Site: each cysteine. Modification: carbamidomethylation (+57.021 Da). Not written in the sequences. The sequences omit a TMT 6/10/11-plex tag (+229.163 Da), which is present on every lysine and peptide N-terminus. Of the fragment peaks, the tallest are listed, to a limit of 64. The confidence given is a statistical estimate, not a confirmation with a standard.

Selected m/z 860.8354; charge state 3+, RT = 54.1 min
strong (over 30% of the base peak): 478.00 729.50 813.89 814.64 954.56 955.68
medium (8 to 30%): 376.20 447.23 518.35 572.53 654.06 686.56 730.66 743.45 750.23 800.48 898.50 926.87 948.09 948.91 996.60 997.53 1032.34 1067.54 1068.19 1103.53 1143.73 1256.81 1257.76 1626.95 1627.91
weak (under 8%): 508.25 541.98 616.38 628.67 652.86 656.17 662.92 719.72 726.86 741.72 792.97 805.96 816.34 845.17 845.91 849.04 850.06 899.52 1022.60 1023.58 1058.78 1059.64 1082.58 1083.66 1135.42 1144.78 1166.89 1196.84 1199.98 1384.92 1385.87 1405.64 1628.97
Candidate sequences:
* TLTALPGLFLQNQPGGGPAAAK [secure]
Calculated monoisotopic mass: 2579.4841 Da
Intensity explained: 72%
Backbone bonds with an ion: 14 of 21
Neutral mass: 2579.484 Da
Order not fixed by the main ion series: T1-A4, P6-L8, P14-G15, P18-A19
Identified fragments: 376.20 is y1, 447.23 is y2, 478.00 is y9++, 518.35 is y3, 541.98 is y10++, 572.53 is b9++, 616.38 is b4, 662.92 is y12++, 686.56 is y5, 729.50 is b5, 730.66 is b5 iso1, 743.45 is y6, 750.23 is b12++, 792.97 is y14++, 800.48 is y7, 813.89 is b13++, 926.87 is y17++, 948.09 is b17++, 954.56 is y9, 955.68 is y9 iso1, 996.60 is b8 or b18++, 1032.34 is b19++, 1058.78 is b20-H2O++, 1067.54 is b20++, 1082.58 is y10, 1083.66 is y10 iso1, 1103.53 is b21++, 1143.73 is b9, 1144.78 is b9 iso1, 1256.81 is b10, 1257.76 is b10 iso1, 1384.92 is b11, 1385.87 is b11 iso1, 1626.95 is b13, 1627.91 is b13 iso1

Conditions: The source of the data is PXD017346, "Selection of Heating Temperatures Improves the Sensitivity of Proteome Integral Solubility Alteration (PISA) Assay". The sample analysed here came from Homo sapiens. Sample details: material: cell line lysate. Proteins were subjected to digestion with trypsin. Note that the data were acquired on Orbitrap Fusion with CID fragmentation. Fragment m/z values are accurate only to about 0.5.